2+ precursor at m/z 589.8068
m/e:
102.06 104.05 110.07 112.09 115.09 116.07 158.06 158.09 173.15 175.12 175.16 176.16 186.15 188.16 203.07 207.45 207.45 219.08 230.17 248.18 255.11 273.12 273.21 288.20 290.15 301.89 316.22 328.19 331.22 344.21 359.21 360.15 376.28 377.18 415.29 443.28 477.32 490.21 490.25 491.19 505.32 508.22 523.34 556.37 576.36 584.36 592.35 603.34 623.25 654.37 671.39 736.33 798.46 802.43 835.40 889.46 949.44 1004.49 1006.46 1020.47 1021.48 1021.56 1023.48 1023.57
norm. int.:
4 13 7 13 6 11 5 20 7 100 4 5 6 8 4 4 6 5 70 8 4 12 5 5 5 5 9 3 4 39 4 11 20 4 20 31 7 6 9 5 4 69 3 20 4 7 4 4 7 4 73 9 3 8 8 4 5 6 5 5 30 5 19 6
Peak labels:
immonium M	104.05
immonium R-NH3	112.09
y1-NH3+	158.09
y1+	175.12
internal SD	203.07
internal MS	219.08
tag ion	230.17
y2-NH3+	273.12
y2+	290.15
a1+	316.22
internal VLD	328.19
b1+	344.21
y3-NH3+	360.15
y3+	377.18
a2+	415.29
b2+	443.28
y4-H2O+	490.21
y4-NH3+	491.19
y4+	508.22
b3+	556.37
y5+	623.25
b4-NH3+	654.37
b4+	671.39
y6+	736.33
b5+	802.43
y7+	835.40
b6+	889.46
b7+	1004.49
Candidate: [+229.1629]-NVLDMSDR
Certainty: confident
Modified residues: a TMT 6/10/11-plex tag on the N-terminus
Formula: C45[13C]4H84N13[15N]O17S
Calculated monoisotopic mass: 1177.5964 Da
Mass error: +2.2 ppm
Bond coverage: 7 of 7
Protein: Xin actin-binding repeat-containing protein 2 (Xirp2, Q4U4S6)
Location: 1827-1834
Species: Mus musculus
Neutral mass: 1177.599 Da

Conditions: The biological source of the sample is Mus musculus. The sample: material: heart; mixed conditions: sexes and strains or genotypes in one TMT set; fraction: 3. Proteins were cut into peptides with trypsin. Acquisition: HCD on Q Exactive HF.